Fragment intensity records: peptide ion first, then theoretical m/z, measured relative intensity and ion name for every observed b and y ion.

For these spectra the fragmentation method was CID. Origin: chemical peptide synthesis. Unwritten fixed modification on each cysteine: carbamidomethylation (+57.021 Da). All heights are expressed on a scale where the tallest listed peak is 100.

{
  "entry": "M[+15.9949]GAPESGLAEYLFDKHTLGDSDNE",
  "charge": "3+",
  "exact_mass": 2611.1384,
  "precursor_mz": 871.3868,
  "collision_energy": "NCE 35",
  "peak_mz": [1233.050,1204.548,1169.030,1115.496,1055.982,1012.466,850.342,276.101],
  "ab": [2.00,2.00,100.00,1.00,4.00,2.00,6.00,5.00],
  "label": ["b23++","y22++","y21++","y10","y19++","y18++","y8","b3"]
}

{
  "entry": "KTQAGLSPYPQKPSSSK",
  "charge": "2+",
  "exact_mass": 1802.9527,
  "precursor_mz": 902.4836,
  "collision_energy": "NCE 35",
  "peak_mz": [1675.865,1574.817,1483.790,1446.759,1375.722,1318.700,1299.706,1205.616,1171.611,1118.584,1043.552,1021.531,946.499,858.468,838.436,829.431,787.912,785.915,783.436,761.415,742.399,723.883,698.883,688.364,686.383,659.854,650.356,633.357,603.312,599.351,586.309,559.796,522.280,505.262,486.267,429.246,408.209,358.208,321.177],
  "ab": [1.00,2.00,2.00,15.00,21.00,9.00,68.02,70.02,18.01,100.00,2.00,6.00,52.00,87.99,100.00,25.00,11.00,4.00,3.00,2.00,2.00,8.00,1.00,2.00,29.00,2.00,5.00,16.00,2.00,20.00,2.00,1.00,3.00,56.98,3.00,4.00,3.00,2.00,3.00],
  "label": ["y16","y15","b14","y14","y13","y12","b12","y11","b11","y10","b10","y9","b9","y8","y16++","b16++","y15++","b15++","b8","y7","b14++","y14++","b13++","y13++","b7","y12++","b12++","y6","y11++","b6","b11++","y10++","b10++","y5","b5","b4","y4","b3","y3"]
}

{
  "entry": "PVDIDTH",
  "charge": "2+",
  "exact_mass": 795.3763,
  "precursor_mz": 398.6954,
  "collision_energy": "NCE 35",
  "peak_mz": [699.331,641.314,600.262,540.266,485.235,425.239,372.151,350.169,312.155,257.124,197.128,156.077],
  "ab": [14.00,4.00,100.00,72.02,9.00,4.00,6.00,1.00,16.00,54.98,25.00,12.00],
  "label": ["y6","b6","y5","b5","y4","b4","y3","y6++","b3","y2","b2","y1"]
}

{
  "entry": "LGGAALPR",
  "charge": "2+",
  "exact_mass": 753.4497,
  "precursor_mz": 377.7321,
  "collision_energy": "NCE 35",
  "peak_mz": [641.373,584.352,527.330,483.293,456.293,385.256,370.208,321.190,299.171,292.679,272.172,228.650,228.134,175.119,171.113],
  "ab": [38.99,68.02,12.00,22.00,100.00,60.99,34.01,3.00,46.00,13.00,36.01,12.00,11.00,3.00,29.00],
  "label": ["y7","y6","y5","b6","y4","y3","b5","y7++","b4","y6++","y2","y4++","b3","y1","b2"]
}

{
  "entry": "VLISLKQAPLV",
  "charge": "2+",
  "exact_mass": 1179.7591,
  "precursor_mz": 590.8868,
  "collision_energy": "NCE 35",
  "peak_mz": [1063.687,968.614,950.603,855.530,853.551,782.513,768.498,655.414,654.455,541.353,532.347,527.319,526.360,484.811,475.805,427.279,413.276,399.260,328.223,327.731,326.244,231.170,213.160],
  "ab": [5.00,17.00,3.00,33.01,100.00,6.00,8.00,27.00,3.00,2.00,48.00,7.00,15.00,27.00,40.99,4.00,7.00,6.00,64.99,2.00,9.00,3.00,11.00],
  "label": ["b10","y9","b9","y8","b8","b7","y7","y6","b6","y10++","b10++","y5","b5","y9++","b9++","b8++","b4","y4","y3","b6++","b3","y2","b2"]
}

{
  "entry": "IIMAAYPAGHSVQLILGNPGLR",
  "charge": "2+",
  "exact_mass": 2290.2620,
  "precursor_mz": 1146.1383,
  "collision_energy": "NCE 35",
  "peak_mz": [1863.024,1849.999,1791.986,1735.956,1678.935,1628.923,1565.851,1531.870,1460.833,1452.767,1403.812,1339.683,1266.753,1211.624,1179.721,1112.556,1089.596,1080.652,1059.082,1033.054,1025.524,1002.540,974.030,967.534,952.594,932.015,925.503,896.497,888.465,868.482,839.971,839.510,831.443,814.965,766.439,760.406,730.920,726.426,702.410,663.353,613.342,556.320,500.290,442.277,429.253],
  "ab": [6.00,10.00,12.00,3.00,11.00,100.00,14.00,6.00,17.00,8.00,13.00,6.00,26.00,5.00,9.00,5.00,4.00,17.00,1.00,13.00,11.00,2.00,2.00,8.00,11.00,7.00,3.00,17.00,3.00,2.00,3.00,12.00,2.00,24.00,2.00,2.00,2.00,21.00,2.00,6.00,13.00,4.00,3.00,8.00,2.00],
  "label": ["y18","b18","y17","b17","b16","y16","b15","y15","y14","b14","y13","b13","y12","b12","y11","b11","y21++","y10","b21++","y20++","b10","b20++","b19++","y19++","y9","y18++","b18++","y17++","b9","b17++","b16++","y8","b8","y16++","y15++","b7","y14++","y7","y13++","b6","y6","y5","b5","y4","b4"]
}

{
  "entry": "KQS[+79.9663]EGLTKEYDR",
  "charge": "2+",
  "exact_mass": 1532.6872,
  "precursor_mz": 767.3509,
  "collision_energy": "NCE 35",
  "peak_mz": [1359.583,1277.541,1244.556,1110.543,1081.493,981.500,952.450,924.479,824.355,811.394,723.307,710.347,703.303,680.295,639.274,622.782,610.223,582.252,555.775,553.202,541.250,491.254,476.729,462.743,453.209,424.159,412.681,406.201,362.157,290.146,257.161],
  "ab": [56.01,35.01,12.00,62.01,6.00,75.00,18.01,12.00,7.00,34.01,30.00,100.00,46.00,5.00,22.00,4.00,8.00,56.98,4.00,5.00,14.00,9.00,1.00,2.00,47.00,10.00,3.00,2.00,1.00,6.00,22.00],
  "label": ["b11","y10","b10","y9","b9","y8","b8","y7","b7","y6","b6","y5","y11++","b11++","y10++","b10++","b5","y4","y9++","b4","b9++","y8++","b8++","y7++","y3","b3","b7++","y6++","b6++","y2","b2"]
}

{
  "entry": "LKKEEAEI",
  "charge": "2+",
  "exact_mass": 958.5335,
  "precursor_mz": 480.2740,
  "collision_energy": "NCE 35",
  "peak_mz": [846.457,828.446,718.362,699.404,628.366,590.267,499.324,461.224,423.732,414.727,370.281,359.685,350.205,332.182,314.687,261.145,250.166,242.186],
  "ab": [15.00,35.01,89.01,29.00,11.00,3.00,17.00,2.00,74.02,100.00,3.00,48.00,5.00,7.00,2.00,6.00,2.00,21.00],
  "label": ["y7","b7","y6","b6","b5","y5","b4","y4","y7++","b7++","b3","y6++","b6++","y3","b5++","y2","b4++","b2"]
}

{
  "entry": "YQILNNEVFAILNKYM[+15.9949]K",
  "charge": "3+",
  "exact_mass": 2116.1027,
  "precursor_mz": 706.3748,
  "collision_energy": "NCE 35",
  "peak_mz": [1532.811,1192.600,996.555,986.006,912.488,830.956,800.414,746.383,743.392,686.371,632.340,621.849,572.315,518.297,463.262,457.212,406.720,405.213,294.148,293.157,292.129],
  "ab": [1.00,6.00,2.00,4.00,2.00,3.00,41.99,1.00,5.00,3.00,2.00,2.00,3.00,5.00,3.00,17.00,7.00,29.00,6.00,16.00,100.00],
  "label": ["b13","b10","y8","b16++","b15++","b14++","y13++","b6","y12++","y11++","b5","y10++","y9++","b4","y7++","y3","y6++","b3","y2","y4++","b2"]
}

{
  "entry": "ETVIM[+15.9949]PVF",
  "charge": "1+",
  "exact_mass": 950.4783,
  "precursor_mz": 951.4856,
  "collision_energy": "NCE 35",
  "peak_mz": [786.407,721.395,687.338,622.327,590.285,509.243,443.250,362.207],
  "ab": [88.87,5.05,5.05,19.19,100.00,56.54,8.08,40.41],
  "label": ["b7","y6","b6","y5","b5","y4","b4","y3"]
}

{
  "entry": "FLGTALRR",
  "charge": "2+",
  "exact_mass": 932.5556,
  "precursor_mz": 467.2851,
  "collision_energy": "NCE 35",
  "peak_mz": [786.494,759.451,673.410,616.389,603.350,515.341,490.266,444.304,419.229,393.751,380.229,337.209,331.220,318.181,308.698,261.160,258.174,175.119],
  "ab": [10.42,100.00,77.10,12.50,6.25,27.08,6.25,54.15,16.66,72.90,4.17,64.60,8.33,12.50,12.50,39.58,8.33,85.40],
  "label": ["y7","b7","y6","y5","b6","y4","b5","y3","b4","y7++","b7++","y6++","y2","b3","y5++","b2","y4++","y1"]
}